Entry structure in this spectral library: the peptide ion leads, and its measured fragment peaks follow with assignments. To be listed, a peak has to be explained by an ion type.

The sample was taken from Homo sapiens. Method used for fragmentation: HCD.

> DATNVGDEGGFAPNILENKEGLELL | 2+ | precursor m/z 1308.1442
187.070 55 b2
212.103 19 internal PN
216.097 34 internal TN
270.108 18 b3-H2O
288.117 13 b3
325.186 35 internal PNI
384.150 59 b4-H2O
402.161 45 b4
473.233 13 a5
484.200 15 b5-NH3
501.229 65 b5
558.250 13 b6
567.314 13 internal PNILE
681.350 12 internal PNILEN
801.470 47 y7
915.512 32 y8
1026.536 18 y9-H2O
1044.549 31 y9
1157.633 44 y10
1464.779 16 y13-NH3
1481.834 100 y13
1552.852 34 y14
1756.957 15 y16
1813.943 14 y17
2115.055 17 y20
How sure: 99%

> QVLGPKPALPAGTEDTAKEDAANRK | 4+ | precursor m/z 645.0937
200.138 59 a2
210.123 11 b2-H2O
226.154 27 internal PK
228.134 27 b2
282.180 22 internal PAL
283.177 8 internal GPK
324.191 8 b3-NH3
443.779 7 b9-H2O++
507.330 9 internal PKPAL
552.295 12 y10++
558.606 35 y16+++
559.332 36 y5
571.238 11 internal PAGTED
609.806 10 y11++
674.355 34 y6
744.355 13 y14-H2O++
753.361 84 y14++
774.446 8 b8-NH3
788.881 64 y15++
803.399 44 y7
828.400 27 y16-H2O++
837.406 100 y16++
886.550 11 b9-H2O
893.949 7 y17++
931.494 25 y8
978.001 9 y19++
1002.528 9 y9
1218.609 9 y11
How sure: 99%

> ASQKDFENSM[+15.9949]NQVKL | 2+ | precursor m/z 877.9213
101.071 65 immonium Q
228.171 15 internal VK
260.196 100 y2
269.123 24 b3-H2O
287.135 15 b3
359.265 23 y3
512.247 16 b5-H2O
530.256 41 b5
601.364 15 y5
677.322 25 b6
690.283 13 b12-NH3++
698.792 25 b12++
702.857 13 y12-CH4SO++
734.859 31 y12++
790.375 16 y13-NH3++
806.367 29 b7
835.432 20 y7
842.402 17 y14++
845.921 72 precursor-CH4SO++
868.916 29 precursor-H2O++
869.410 43 precursor-NH3++
920.405 17 b8
949.476 29 y8
1078.520 31 y9
1161.581 17 y10-CH4SO
1225.583 40 y10
1268.519 14 b11
1276.615 39 y11-CH4SO
1340.611 72 y11
1396.580 19 b12
1404.712 16 y12-CH4SO
1431.654 14 b13-CH4SO
1468.702 23 y12
1495.645 19 b13
How sure: 99%